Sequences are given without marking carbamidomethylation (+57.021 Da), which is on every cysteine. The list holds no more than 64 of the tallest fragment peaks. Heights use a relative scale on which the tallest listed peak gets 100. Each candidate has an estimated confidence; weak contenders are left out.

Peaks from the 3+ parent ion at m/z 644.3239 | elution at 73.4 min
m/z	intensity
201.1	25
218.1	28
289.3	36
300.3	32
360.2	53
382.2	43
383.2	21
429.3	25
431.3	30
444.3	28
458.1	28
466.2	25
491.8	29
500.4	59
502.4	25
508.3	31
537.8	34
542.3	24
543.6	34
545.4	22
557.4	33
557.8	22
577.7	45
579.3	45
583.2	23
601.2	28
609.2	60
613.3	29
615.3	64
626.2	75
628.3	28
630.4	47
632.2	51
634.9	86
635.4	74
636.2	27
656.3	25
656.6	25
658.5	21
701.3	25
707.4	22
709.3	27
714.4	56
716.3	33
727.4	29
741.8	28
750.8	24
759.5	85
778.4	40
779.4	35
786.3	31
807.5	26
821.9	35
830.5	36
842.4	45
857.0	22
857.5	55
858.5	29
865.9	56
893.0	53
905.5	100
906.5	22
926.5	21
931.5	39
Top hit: AEVEATLQSATAEQAAAAAK (prob. 99%)
Modified residues: none | Theoretical neutral mass: 1929.9643 Da | Bonds covered: 16 of 19 | Observed mass: 1929.950 Da
Interpreted peaks: 201.1: b2 | 218.1: y2 | 289.3: y3 | 300.3: b3 | 360.2: y4 | 429.3: b4 | 431.3: y5 | 466.2: y10++ | 491.8: b10-H2O++ | 500.4: b5 | 502.4: y6 | 542.3: b11-H2O++ | 545.4: y12++ | 583.2: b6-H2O | 609.2: y13++ | 630.4: y7 | 714.4: b7 | 716.3: y15++ | 750.8: b15++ | 759.5: y8 | 786.3: b16++ | 807.5: y17-H2O++ | 821.9: b17++ | 830.5: y9 | 842.4: b8 | 857.5: b18++ | 865.9: y18++ | 893.0: b19++ | 931.5: y10

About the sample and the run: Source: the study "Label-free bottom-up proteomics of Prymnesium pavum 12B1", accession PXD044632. The sample was obtained from Prymnesium parvum. Sample details: strain: 12B1; material: lyophilized cell pellet; extract: tryptic peptides (urea/SDS lysate). Protease for the digest: trypsin. The fragmentation method was CID, and the measurements were made on Orbitrap Fusion. Fragments were measured at unit resolution, so match them within 0.5 m/z.